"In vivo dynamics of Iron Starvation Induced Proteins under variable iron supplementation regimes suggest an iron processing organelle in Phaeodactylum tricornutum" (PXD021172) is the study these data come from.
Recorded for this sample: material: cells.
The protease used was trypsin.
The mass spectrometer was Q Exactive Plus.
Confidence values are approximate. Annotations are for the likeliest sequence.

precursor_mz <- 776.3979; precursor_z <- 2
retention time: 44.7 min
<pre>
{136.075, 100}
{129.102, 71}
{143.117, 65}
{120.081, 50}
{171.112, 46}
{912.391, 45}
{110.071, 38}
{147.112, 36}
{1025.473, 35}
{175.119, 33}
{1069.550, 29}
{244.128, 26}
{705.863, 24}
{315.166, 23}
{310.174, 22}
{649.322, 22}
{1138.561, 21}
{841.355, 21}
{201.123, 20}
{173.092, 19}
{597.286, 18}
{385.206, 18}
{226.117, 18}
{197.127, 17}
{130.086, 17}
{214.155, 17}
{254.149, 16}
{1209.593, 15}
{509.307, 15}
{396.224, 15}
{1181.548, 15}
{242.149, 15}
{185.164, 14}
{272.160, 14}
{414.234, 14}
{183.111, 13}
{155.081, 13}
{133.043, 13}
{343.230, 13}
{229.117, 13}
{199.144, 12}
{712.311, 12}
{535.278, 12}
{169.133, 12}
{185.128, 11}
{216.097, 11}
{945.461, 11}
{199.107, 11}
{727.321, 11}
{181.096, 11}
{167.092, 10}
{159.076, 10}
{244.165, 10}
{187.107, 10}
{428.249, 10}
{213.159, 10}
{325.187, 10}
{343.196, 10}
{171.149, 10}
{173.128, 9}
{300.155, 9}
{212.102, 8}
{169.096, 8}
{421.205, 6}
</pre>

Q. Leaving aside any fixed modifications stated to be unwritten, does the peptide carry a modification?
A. Modifications to report: none.

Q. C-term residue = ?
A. It is lysine (K).

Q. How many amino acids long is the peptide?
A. Peptide length = 15 residues.

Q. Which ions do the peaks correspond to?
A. y1 = 147.112; y2 = 310.174; y5 = 597.286; y6 = 712.311; y7 = 841.355; y8 = 912.391; y9 = 1025.473; y10 = 1138.561; y11 = 1209.593; b2 = 171.112; b3 = 272.160; b4 = 343.196; b5 = 414.234; y1-H2O = 129.102; y1-NH3 = 130.086; y3-H2O = 421.205; b3-H2O = 254.149; b4-H2O = 325.187; b5-H2O = 396.224; b6-H2O = 509.307; a2 = 143.117; a3 = 244.165; internal-AT-H2O = 155.081; internal-SA = 159.076; internal-AT = 173.092; internal-AL = 185.128; internal-ATA-H2O = 226.117; internal-ATA = 244.128; internal-ATAA = 315.166; immonium Y = 136.075

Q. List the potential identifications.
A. VATAALLAEDSAEYK
Est. probability: 0.99
Alternative assignments: nothing close

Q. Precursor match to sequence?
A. The calculated value is m/z 776.3987, and the resulting error is -1.0 ppm.